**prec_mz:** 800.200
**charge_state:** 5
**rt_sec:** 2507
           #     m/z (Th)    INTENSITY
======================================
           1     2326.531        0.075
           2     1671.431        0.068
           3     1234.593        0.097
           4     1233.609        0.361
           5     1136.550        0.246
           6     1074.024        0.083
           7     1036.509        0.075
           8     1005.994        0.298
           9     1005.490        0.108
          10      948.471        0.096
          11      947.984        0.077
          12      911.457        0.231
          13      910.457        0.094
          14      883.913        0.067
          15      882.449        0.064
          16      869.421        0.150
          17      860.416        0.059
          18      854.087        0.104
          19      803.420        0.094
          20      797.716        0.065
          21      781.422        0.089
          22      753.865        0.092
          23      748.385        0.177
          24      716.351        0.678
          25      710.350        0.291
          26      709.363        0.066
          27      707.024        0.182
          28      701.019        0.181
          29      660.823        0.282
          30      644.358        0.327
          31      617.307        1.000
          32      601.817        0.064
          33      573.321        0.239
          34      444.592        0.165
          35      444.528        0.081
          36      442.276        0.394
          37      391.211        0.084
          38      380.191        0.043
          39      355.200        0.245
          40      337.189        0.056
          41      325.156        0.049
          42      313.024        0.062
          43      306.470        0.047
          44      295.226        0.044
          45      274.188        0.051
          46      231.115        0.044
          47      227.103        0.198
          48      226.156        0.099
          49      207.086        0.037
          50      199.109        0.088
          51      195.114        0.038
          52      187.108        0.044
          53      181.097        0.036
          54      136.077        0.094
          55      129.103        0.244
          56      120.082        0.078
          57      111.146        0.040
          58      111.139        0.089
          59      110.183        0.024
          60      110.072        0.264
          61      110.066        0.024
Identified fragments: 110.072 immonium H | 136.077 immonium Y | 187.108 internal VS | 195.114 internal PP | 199.109 internal PE-CO | 226.156 internal KP | 227.103 internal PE | 231.115 internal MV | 391.211 y7²⁺ | 442.276 y4 | 573.321 y5 | 617.307 y11²⁺ | 644.358 y6 | 660.823 y12²⁺ | 701.019 y19³⁺ | 710.350 y13²⁺ | 753.865 y14²⁺ | 781.422 y7 | 803.420 y15²⁺ | 860.416 y23³⁺ | 910.457 y8 | 1005.994 b17²⁺ | 1136.550 y10 | 1233.609 y11
Possible identities: {"(ac)-EGKPINLSHREDLAYMNHIMVSVSPPEEHAMPIGR": 0.90}
PTMs: acetylation on the N-terminus
Theoretical neutral mass: 3995.9444 Da
Bond coverage: 14 of 34
Protein match: Transcription factor ETV6 (ETV6, P41212)
Protein positions: 300-334
Neutral mass: 3995.964 Da
Order not fixed by the main ion series: E1-D12, L13-M16, H18-M20, P26-E27, P32-R35

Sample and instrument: The sample originates from Homo sapiens. Cleavage enzyme: trypsin. The method of fragmentation was HCD.